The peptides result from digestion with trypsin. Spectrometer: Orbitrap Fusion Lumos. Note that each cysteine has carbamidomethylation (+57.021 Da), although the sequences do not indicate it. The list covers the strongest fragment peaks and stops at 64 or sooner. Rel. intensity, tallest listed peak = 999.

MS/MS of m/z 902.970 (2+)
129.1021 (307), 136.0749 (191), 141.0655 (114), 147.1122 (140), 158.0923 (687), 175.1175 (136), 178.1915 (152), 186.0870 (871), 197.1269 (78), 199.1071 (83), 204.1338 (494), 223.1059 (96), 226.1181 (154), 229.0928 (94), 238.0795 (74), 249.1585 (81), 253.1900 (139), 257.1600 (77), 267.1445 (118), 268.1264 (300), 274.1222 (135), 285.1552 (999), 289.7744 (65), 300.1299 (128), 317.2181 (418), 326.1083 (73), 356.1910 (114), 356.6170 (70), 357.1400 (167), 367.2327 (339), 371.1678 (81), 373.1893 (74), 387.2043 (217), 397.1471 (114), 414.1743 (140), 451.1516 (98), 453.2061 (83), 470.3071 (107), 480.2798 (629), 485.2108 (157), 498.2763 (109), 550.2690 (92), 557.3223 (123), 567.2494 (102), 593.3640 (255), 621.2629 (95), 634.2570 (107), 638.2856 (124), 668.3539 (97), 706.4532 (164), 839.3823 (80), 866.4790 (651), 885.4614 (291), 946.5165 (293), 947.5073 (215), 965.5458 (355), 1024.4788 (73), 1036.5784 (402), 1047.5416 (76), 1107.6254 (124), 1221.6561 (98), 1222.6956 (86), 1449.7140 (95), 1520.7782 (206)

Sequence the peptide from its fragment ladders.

With m/z 902.970 and charge 2+, the precursor has a neutral mass of 1803.925 Da.

The y series is read from the C-terminus and starts from water plus a proton (19.018):
y1 147.1122: +128.0944 = K
y2 204.1338: +57.0216 = G
y3 317.2181: +113.0843 = L/I
y4 480.2798: +163.0617 = Y
y5 593.3640: +113.0842 = L/I
y6 706.4532: +113.0892 = L/I
y7 866.4790: +160.0258 = C(+57.02)
y8 965.5458: +99.0668 = V
y9 1036.5784: +71.0326 = A
y10 1107.6254: +71.0470 = A
y11 1221.6561: +114.0307 = N
y? 1520.7782: +299.1221 = a gap, left open
Whole peptide (MH+) minus the last y ion: 284.15 = a mass that would fit Q + R

b series, read from the N-terminus, beginning at a proton (1.007):
b2 186.0870: +185.0797 = a mass that would fit A + N, or G + Q
b3 285.1552: +99.0682 = V
b4 356.1910: +71.0358 = A

Given the precursor mass, the b ion at 356.1910 and the y ion at 1221.6561 break bonds that are 228.09 apart: a mass that would fit D + L/I, or E + V, or M + P, or N + N

These singly charged ions give only part of the sequence: [185.0797 Da]VA[228.09 Da]NAAVCLLYLGK. Each L may be isoleucine.

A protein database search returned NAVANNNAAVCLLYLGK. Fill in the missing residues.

The gap of 185.0797 is NA, calculated 185.080.
The gap of 228.09 is NN, calculated 228.086.
The whole peptide comes to 1803.930 Da, against 1803.925 measured.

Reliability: near certain
Fragment assignments:
y1	147.1122
y2	204.1338
y3	317.2181
y4	480.2798
y5	593.3640
y6	706.4532
y7	866.4790
y8	965.5458
y9	1036.5784
y10	1107.6254
y11	1221.6561
y12 2+	668.3539
y14	1520.7782
b2	186.0870
b3	285.1552
b4	356.1910
y1-H2O	129.1021
b3-H2O	267.1445
b3-NH3	268.1264
b5-NH3	453.2061
b6-NH3	567.2494
a2	158.0923
a3	257.1600
internal NN	229.0928
internal CL	274.1222
internal ANN	300.1299
internal NNAA	371.1678
internal VCL	373.1893
internal CLL	387.2043
internal ANNN	414.1743
internal CLLY	550.2690
imm Y	136.0749